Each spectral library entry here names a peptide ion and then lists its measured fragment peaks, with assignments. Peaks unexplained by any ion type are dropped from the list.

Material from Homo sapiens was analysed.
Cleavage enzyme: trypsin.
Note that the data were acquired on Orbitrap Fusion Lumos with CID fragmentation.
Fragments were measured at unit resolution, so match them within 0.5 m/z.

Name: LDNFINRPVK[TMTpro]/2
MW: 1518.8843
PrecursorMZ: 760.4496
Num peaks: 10
343.17 11 b3
451.30 62 y1
490.22 16 b4
646.45 999 y8²⁺
647.44 146 y3
873.45 44 b7
900.60 21 y5-NH3
917.60 32 y5
1030.66 22 y6
1069.64 52 b9
Certainty: 99%